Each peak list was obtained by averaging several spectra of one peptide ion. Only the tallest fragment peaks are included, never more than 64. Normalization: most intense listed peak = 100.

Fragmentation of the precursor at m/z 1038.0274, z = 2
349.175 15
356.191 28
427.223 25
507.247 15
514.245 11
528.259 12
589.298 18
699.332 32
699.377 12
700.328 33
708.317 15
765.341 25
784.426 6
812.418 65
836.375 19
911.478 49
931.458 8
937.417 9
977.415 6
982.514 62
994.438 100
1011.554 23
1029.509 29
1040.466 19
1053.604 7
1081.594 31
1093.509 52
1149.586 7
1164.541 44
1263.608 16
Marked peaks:
| m/z | ion |
|---|---|
| 349.175 | y3 |
| 356.191 | b5 |
| 427.223 | b6 |
| 507.247 | y5 |
| 514.245 | b7 |
| 699.332 | b9 |
| 708.317 | y7 |
| 765.341 | y8 |
| 784.426 | a10 |
| 812.418 | b10 |
| 836.375 | y9 |
| 911.478 | b11 |
| 931.458 | y21^2 |
| 937.417 | y10 |
| 977.415 | y11-NH3 |
| 982.514 | b12 |
| 994.438 | y11 |
| 1029.509 | parent-NH3^2 |
| 1053.604 | a13 |
| 1081.594 | b13 |
| 1093.509 | y12 |
| 1164.541 | y13 |
| 1263.608 | y14 |
Ranking:
* AAAAAASGQIVAVGTAGSNASSSR, very strong
PTMs: none
Molecular formula: C83H143N29O33
Explained intensity: 84%
Stretches of unproven order: G8-Q9, S18-N19, A20-S21, S22-R24

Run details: The biological source of the sample is Zea mays. Fragmentation method: CID.